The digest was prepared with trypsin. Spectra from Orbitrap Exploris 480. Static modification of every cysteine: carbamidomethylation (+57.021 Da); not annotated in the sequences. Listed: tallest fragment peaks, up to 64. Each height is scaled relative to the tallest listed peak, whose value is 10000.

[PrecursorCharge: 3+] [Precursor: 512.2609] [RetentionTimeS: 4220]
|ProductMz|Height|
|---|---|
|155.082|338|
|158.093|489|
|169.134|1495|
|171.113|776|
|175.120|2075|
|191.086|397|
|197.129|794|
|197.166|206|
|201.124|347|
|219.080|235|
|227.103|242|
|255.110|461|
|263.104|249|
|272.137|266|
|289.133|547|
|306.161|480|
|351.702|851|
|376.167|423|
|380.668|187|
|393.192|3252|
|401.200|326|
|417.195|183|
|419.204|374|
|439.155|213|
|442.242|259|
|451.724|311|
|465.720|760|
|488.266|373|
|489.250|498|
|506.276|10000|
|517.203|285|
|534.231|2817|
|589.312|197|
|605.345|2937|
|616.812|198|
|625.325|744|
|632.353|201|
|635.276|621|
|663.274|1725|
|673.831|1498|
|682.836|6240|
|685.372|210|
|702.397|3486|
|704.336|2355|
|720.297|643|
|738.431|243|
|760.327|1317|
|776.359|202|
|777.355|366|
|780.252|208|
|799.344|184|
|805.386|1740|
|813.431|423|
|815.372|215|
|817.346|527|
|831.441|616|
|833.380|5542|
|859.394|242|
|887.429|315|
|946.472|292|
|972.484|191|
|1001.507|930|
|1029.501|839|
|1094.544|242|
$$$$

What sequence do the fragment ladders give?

The precursor sits at m/z 512.2609 with charge 3+, so the neutral mass is 1533.761 Da.

Starting from water plus a proton (19.018), the y series reads from the C-terminus:
y1 175.120: +156.102 = R
y2 306.161: +131.041 = M
y3 393.192: +87.031 = S
y4 506.276: +113.084 = L/I
y5 605.345: +99.069 = V
y6 702.397: +97.052 = P
y7 831.441: +129.044 = E
y8 946.472: +115.031 = D
The whole peptide (MH+) lies 588.30 above the last y ion, matching a gap of unknown composition

We read the b series from the N-terminus, starting from a proton (1.007):
b2 171.113: +170.106 = possibly A + V, or G + L/I
b4 442.242: +271.129 = possibly D + R
b5 589.312: +147.070 = F
b6 704.336: +115.024 = D
b7 833.380: +129.044 = E
b9 1029.501: +196.121 = possibly P + V

What the steps support is [gap 170.106][gap 271.129]FDEPVLSMR; they leave the rest open. Any L could be I.

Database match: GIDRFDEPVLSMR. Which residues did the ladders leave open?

- GI: calculated 170.106, observed 170.106
- DR: calculated 271.128, observed 271.129
The whole peptide comes to 1533.761 Da, against 1533.761 measured.

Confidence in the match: secure
Explained peaks: 175.120 (y1); 306.161 (y2); 393.192 (y3); 506.276 (y4); 605.345 (y5); 702.397 (y6); 351.702 (y6^2); 831.441 (y7); 946.472 (y8); 625.325 (y10^2); 682.836 (y11^2); 171.113 (b2); 442.242 (b4); 589.312 (b5); 704.336 (b6); 833.380 (b7); 417.195 (b7^2); 465.720 (b8^2); 1029.501 (b9); 158.093 (y1-17); 289.133 (y2-17); 376.167 (y3-17); 488.266 (y4-18); 489.250 (y4-17); 685.372 (y6-17); 813.431 (y7-18); 616.812 (y10-17^2); 673.831 (y11-18^2); 815.372 (b7-18); 805.386 (a7); 1001.507 (a9); 169.134 (internal PV-28); 191.086 (internal SM-28); 197.129 (internal PV); 201.124 (internal LS); 219.080 (internal SM); 227.103 (internal EP); 263.104 (internal FD); 272.137 (internal DR); 419.204 (internal DRF); 534.231 (internal DRFD)